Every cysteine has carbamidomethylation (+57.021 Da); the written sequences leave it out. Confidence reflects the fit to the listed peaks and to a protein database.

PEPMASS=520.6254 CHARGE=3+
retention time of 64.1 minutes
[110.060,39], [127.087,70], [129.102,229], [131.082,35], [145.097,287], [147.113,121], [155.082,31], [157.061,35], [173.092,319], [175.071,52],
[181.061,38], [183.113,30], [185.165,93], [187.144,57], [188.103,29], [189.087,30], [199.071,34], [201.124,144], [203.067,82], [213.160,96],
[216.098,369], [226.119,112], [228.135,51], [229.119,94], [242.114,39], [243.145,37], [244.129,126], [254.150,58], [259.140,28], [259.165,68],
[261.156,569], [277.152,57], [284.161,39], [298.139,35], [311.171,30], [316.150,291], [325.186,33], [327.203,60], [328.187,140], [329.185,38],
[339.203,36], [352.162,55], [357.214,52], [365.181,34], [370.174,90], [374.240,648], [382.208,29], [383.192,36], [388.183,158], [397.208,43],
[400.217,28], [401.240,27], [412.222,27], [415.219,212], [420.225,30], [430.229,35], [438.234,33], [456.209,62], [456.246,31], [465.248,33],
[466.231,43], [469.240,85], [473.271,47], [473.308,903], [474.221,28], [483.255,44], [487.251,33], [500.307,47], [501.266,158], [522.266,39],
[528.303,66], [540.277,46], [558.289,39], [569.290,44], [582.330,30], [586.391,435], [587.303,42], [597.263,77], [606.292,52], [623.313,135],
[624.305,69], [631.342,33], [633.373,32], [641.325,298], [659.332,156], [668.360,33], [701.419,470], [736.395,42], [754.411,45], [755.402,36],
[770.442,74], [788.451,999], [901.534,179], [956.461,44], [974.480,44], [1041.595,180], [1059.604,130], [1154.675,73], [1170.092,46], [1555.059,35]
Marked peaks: 147.113 -> y1; 261.156 -> y2; 131.082 -> y2^2; 374.240 -> y3; 473.308 -> y4; 586.391 -> y5; 701.419 -> y6; 788.451 -> y7; 901.534 -> y8; 1059.604 -> y10; 173.092 -> b2; 388.183 -> b4; 501.266 -> b5; 558.289 -> b6; 659.332 -> b7; 974.480 -> b10; 129.102 -> y1-18; 243.145 -> y2-18; 244.129 -> y2-17; 357.214 -> y3-17; 770.442 -> y7-18; 1041.595 -> y10-18; 1154.675 -> y11-18; 155.082 -> b2-18; 242.114 -> b3-18; 370.174 -> b4-18; 483.255 -> b5-18; 540.277 -> b6-18; 641.325 -> b7-18; 754.411 -> b8-18; 956.461 -> b10-18; 145.097 -> a2; 473.271 -> a5; 631.342 -> a7; 175.071 -> SD-28 internal; 183.113 -> LS-18 internal; 185.165 -> IV-28 internal; 188.103 -> SQ-28 internal; 189.087 -> TS internal; 201.124 -> LS internal; 203.067 -> SD internal; 213.160 -> IV internal; 216.098 -> SQ internal; 228.135 -> LN internal; 229.119 -> DI internal; 298.139 -> LSD-18 internal; 316.150 -> LSD internal; 327.203 -> VLN internal; 328.187 -> DIV internal; 400.217 -> QIGT internal; 415.219 -> SDIV internal; 430.229 -> TSQI internal
Candidate peptides:
- ATSQIGTLSDIVLNK	99%
Elemental formula: C67H118N18O24 | Bonds covered: 12 of 14 | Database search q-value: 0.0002 | Peptide ends: one end was not made by the enzyme

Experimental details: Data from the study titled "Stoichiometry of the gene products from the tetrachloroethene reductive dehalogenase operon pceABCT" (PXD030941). Proteins were cut into peptides with trypsin. The measurements were made on Orbitrap Exploris 480.